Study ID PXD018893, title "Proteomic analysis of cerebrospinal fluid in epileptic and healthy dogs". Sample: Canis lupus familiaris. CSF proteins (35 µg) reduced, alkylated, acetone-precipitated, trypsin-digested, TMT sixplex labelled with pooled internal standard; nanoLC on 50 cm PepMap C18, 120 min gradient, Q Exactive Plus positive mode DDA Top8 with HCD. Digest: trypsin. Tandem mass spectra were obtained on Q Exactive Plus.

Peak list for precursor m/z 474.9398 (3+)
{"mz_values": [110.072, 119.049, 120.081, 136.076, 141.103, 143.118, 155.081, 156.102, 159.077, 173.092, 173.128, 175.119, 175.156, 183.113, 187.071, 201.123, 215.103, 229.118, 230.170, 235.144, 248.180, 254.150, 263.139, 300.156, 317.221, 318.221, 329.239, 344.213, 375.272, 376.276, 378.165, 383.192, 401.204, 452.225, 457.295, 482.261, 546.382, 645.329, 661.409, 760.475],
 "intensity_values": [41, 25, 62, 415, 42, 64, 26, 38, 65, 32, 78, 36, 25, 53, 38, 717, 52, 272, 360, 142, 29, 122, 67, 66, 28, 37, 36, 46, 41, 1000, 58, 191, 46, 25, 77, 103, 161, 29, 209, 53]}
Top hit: DLATVYVDAVK[TMT6plex]
Posterior probability: 99%
Chemical formula: C62[13C]4H108N13[15N]O20
Error: +0.5 ppm
Share of listed intensity explained: 82%
Source protein: Apolipoprotein A-I (APOA1, P02648)
Residues: 36-46
Fragment assignments:
136.076	Y immonium
155.081	int AT-H2O
159.077	int DA-CO
173.092	int AT
187.071	int DA
201.123	a2
215.103	int VD
229.118	b2
230.170	whole tag
235.144	int VY-CO
263.139	int VY
300.156	b3
376.276	y1
378.165	int YVD
383.192	b4-H2O
401.204	b4
482.261	b5-H2O
546.382	y3
645.329	b6-H2O
661.409	y4
760.475	y5